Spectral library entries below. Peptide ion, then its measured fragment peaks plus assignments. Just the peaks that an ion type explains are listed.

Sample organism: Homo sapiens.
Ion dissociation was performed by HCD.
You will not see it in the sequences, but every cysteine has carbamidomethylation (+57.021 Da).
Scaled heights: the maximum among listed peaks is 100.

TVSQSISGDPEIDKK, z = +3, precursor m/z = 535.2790
101.072 16 imm(Q)
102.056 11 imm(E)
129.103 15 y1-H2O
130.087 2 y1-NH3
147.113 5 y1
173.129 100 a2
198.087 4 int SQ-H2O
201.124 24 b2
216.099 21 int SQ
227.103 9 int PE
260.088 2 int SGD
275.208 13 y2
285.118 16 int SQS-H2O
303.130 12 int SQS
365.211 11 y6++
390.237 3 y3
398.202 7 b4-H2O
455.214 9 int DPEI
485.239 4 b5-H2O
503.248 4 b5
503.318 5 y4
529.274 5 precursor-H2O+++
583.312 4 int PEIDK
586.301 5 y11-NH3++
686.344 2 b7-NH3
702.351 10 y13++
729.415 32 y6
901.467 9 y8
988.497 27 y9
1101.573 5 y10
1188.616 10 y11
Chance of being right: 0.99

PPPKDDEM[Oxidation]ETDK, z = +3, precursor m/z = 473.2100
102.055 23 imm(E)
129.102 51 y1-H2O
130.086 28 y1-NH3
147.113 41 y1
167.118 4 a2
195.112 12 b2
262.139 11 y2
325.662 8 b6++
363.187 11 y3
390.185 3 b7++
440.859 27 y11+++
451.878 27 precursor-CH4SO+++
467.209 4 precursor-H2O+++
467.540 5 precursor-NH3+++
492.231 10 y4
553.260 10 int PPKDD
575.269 4 y5-CH4SO
580.255 25 y10-CH4SO++
585.249 4 int PKDDE
603.250 12 y10-H2O++
612.259 49 y10++
628.785 61 y11-CH4SO++
636.258 4 b11++
639.268 11 y5
651.774 11 y11-H2O++
660.784 100 y11++
768.306 3 y6
998.364 4 y8
Chance of being right: 0.99

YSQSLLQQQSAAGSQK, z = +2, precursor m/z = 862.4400
216.098 8 int SQ
419.223 56 y4
466.194 12 b4
490.259 30 y5
561.299 14 y6
648.333 54 y7
759.352 10 y8-NH3
776.390 33 y8
887.421 15 y9-NH3
904.453 56 y9
1015.482 49 y10-NH3
1032.504 92 y10
1127.571 10 y11-H2O
1145.585 100 y11
1258.678 30 y12
1345.705 55 y13
Chance of being right: 0.99

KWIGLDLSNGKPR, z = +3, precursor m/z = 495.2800
159.091 32 imm(W)
175.119 33 y1
255.147 23 y2-NH3
272.174 100 y2
286.140 12 int GLD
298.155 19 b2-NH3
329.684 14 y6++
386.227 13 y7++
399.222 14 int IGLD
457.287 36 y4
489.611 11 precursor-NH3+++
528.795 30 y10++
554.302 16 y5-NH3
571.331 40 y5
585.335 42 y11++
641.335 21 y6-NH3
658.362 71 y6
678.370 19 y12++
696.370 15 b6-NH3
713.399 39 b6
771.449 21 y7
826.479 12 b7
886.475 20 y8
1056.577 43 y10
Chance of being right: 0.90

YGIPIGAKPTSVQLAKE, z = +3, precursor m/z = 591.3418
136.077 30 imm(Y)
148.061 5 y1
183.150 47 int IP-CO
193.099 6 a2
200.140 18 int AK
211.145 17 int IP
221.093 49 b2
242.150 4 int QL
257.163 6 int GAK
268.167 11 int GIP
276.157 31 y2
334.178 10 b3
339.204 19 int PIGA
347.194 15 y3
412.256 4 int VQLA
460.280 9 y4
467.300 19 int PIGAK
480.283 49 y14+++
550.827 6 y10++
570.327 4 y5-H2O
571.313 5 y5-NH3
588.340 9 y5
606.343 4 y12-NH3++
614.852 37 y12++
626.354 6 int PTSVQL
671.393 19 y13++
710.919 5 y14-H2O++
719.920 100 y14++
774.438 4 y7
804.977 5 y16++
805.472 7 y16++ iso1
972.541 54 y9
1100.638 8 y10
1228.702 10 y12
Chance of being right: 0.99